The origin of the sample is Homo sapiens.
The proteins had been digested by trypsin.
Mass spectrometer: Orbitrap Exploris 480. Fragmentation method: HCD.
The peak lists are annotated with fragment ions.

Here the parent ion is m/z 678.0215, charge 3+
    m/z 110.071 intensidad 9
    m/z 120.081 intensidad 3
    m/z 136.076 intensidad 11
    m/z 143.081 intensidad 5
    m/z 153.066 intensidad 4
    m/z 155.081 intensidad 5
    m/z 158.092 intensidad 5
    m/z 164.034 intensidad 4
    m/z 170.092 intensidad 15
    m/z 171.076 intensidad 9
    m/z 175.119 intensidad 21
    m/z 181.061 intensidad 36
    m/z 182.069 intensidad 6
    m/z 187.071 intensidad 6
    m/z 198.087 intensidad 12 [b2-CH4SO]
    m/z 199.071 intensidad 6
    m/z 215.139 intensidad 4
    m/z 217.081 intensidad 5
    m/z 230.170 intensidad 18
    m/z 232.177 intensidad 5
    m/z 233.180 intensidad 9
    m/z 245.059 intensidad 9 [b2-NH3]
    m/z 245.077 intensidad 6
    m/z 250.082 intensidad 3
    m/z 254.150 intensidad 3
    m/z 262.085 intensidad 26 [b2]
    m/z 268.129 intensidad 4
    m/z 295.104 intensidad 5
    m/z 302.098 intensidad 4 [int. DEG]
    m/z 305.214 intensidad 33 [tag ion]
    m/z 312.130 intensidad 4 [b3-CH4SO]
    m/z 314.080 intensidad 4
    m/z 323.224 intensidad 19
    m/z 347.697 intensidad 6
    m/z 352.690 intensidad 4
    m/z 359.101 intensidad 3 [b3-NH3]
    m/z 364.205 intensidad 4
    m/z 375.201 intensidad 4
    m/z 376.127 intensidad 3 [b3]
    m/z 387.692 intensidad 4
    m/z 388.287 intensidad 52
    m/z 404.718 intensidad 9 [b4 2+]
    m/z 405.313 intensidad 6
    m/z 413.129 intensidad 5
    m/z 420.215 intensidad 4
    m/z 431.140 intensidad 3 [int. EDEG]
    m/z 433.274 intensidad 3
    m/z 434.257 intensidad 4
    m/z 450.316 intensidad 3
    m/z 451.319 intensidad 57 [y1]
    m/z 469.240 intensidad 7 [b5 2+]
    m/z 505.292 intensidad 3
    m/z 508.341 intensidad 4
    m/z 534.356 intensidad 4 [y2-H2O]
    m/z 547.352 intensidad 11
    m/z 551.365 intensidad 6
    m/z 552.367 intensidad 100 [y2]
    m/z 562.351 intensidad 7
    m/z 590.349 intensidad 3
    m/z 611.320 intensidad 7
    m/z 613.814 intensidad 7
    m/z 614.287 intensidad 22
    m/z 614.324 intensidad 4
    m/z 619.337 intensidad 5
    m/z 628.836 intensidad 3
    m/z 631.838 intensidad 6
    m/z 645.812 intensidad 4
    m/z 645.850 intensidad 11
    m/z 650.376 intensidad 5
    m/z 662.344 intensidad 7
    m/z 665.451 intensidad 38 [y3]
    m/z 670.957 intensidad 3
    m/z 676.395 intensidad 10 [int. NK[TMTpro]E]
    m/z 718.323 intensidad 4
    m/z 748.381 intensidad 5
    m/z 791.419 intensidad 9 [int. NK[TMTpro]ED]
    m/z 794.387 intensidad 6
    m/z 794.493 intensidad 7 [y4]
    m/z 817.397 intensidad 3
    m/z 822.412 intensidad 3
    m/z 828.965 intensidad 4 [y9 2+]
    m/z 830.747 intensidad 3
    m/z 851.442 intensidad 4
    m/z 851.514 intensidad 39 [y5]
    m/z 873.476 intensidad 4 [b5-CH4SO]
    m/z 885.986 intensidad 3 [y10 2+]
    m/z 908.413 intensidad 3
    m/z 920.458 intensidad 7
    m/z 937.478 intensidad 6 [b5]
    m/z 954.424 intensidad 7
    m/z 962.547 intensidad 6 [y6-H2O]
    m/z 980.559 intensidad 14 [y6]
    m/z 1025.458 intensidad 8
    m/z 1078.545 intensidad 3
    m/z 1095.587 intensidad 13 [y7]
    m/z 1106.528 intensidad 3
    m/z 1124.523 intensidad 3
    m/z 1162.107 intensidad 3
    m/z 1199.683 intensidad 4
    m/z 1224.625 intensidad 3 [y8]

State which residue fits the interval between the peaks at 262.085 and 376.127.
The gap is 114.042, which matches asparagine (N), residue mass 114.043.

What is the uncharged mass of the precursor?
2031.043 Da, which is the difference m/z − 1.00728 multiplied by 3.

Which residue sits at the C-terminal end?
Lysine, i.e. K.

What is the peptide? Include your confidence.
NM[Oxidation]NK[TMTpro]EDEGEITK[TMTpro] [very strong]

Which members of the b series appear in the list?
b2, b3, b4 and b5.

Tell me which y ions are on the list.
y1, y2, y3, y4, y5, y6, y7, y8, y9 and y10.

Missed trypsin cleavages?
1, located after K4.